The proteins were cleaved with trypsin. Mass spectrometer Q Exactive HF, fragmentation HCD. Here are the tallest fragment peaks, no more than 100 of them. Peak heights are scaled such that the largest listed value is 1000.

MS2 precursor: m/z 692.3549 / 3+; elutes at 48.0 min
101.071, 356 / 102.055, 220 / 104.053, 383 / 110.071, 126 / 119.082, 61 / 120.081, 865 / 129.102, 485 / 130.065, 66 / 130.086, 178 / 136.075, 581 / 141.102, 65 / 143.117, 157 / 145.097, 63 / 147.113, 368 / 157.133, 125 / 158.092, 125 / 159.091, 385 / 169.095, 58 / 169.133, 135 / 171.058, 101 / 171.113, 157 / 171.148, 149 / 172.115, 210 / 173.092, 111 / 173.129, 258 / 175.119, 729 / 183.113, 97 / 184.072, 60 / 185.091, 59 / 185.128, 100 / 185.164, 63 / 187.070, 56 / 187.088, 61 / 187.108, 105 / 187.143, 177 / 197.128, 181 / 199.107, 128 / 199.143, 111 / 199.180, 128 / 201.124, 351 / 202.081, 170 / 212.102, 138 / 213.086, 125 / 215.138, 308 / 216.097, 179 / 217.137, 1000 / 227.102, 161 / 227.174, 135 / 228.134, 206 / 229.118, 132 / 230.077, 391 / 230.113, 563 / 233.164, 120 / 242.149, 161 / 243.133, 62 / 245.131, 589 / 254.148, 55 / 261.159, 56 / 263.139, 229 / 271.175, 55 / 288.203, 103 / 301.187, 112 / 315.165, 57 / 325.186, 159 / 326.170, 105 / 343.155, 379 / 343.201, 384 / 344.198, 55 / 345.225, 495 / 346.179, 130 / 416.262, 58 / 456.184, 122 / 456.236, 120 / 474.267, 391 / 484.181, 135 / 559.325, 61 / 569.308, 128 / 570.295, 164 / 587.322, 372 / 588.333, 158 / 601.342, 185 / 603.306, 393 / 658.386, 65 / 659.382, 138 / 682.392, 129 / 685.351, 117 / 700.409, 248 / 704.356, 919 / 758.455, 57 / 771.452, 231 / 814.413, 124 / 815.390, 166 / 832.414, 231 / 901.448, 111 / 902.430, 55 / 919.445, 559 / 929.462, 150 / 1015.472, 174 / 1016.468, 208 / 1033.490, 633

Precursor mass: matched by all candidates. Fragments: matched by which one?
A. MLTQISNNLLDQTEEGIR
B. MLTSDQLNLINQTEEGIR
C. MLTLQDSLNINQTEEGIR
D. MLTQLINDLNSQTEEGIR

The answer is D. For the b and y ions, the match counts are 11 for A, 9 for B, 10 for C and 13 for D.

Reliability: 0.99
Labelled peaks: 101.071 (imm. Q), 102.055 (imm. E), 104.053 (imm. M), 143.117 (int. GI-CO), 158.092 (y(1)-NH3+), 171.113 (int. GI), 175.119 (y(1)+), 184.072 (int. NS-H2O), 187.070 (int. EG), 187.143 (int. LT-CO), 197.128 (int. LT-H2O), 199.180 (int. LI-CO), 201.124 (int. DL-CO), 202.081 (int. NS), 212.102 (int. TQ-H2O), 215.138 (int. LT), 216.097 (int. SQ), 217.137 (a(2)+), 227.174 (int. LI), 228.134 (int. IN), 229.118 (int. DL), 230.077 (int. ND), 230.113 (int. TQ), 242.149 (int. QL), 245.131 (b(2)+), 271.175 (y(2)-NH3+), 288.203 (y(2)+), 315.165 (int. LNS), 345.225 (y(3)+), 346.179 (b(3)+), 474.267 (y(4)+), 559.325 (a(5)+), 569.308 (b(5)-H2O+), 570.295 (b(5)-NH3+), 587.322 (b(5)+), 603.306 (y(5)+), 682.392 (b(6)-H2O+), 700.409 (b(6)+), 704.356 (y(6)+), 815.390 (y(7)-NH3+), 832.414 (y(7)+), 919.445 (y(8)+), 1015.472 (y(9)-H2O+), 1016.468 (y(9)-NH3+), 1033.490 (y(9)+)